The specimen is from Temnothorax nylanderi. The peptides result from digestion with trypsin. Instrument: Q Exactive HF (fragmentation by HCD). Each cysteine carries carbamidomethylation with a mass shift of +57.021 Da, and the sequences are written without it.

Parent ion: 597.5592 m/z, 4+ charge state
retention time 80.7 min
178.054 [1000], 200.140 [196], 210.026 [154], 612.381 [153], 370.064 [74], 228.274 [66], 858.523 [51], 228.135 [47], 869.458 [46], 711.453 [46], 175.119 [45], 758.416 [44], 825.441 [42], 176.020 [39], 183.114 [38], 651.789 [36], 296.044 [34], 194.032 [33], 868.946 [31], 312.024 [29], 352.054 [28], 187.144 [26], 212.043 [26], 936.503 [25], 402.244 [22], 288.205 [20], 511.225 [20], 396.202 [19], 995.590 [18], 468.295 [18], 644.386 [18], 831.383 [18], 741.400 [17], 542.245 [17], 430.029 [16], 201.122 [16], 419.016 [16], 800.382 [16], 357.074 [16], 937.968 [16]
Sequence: NIASQHSPADLEEHFVPLVQR
How sure: very high
Next best: n/a
Modified residues: none | Elemental formula: C105H163N31O33 | Theoretical neutral mass: 2386.2030 Da | Precursor mass error: +2.0 ppm | Backbone bonds with an ion: 10 of 20 | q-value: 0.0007 | Neutral mass: 2386.208 Da | Order taken from the database: N1-I2, A3-H6, P8-A9, D10-E13, P17-L18, V19-Q20
Fragment annotation:
- a2, 200.140
- y5, 612.381
- y7, 858.523
- b2, 228.135
- y6, 711.453
- y1, 175.119
- y14^2, 825.441
- y15^2, 868.946
- y3, 402.244
- y8, 995.590
- y12^2, 741.400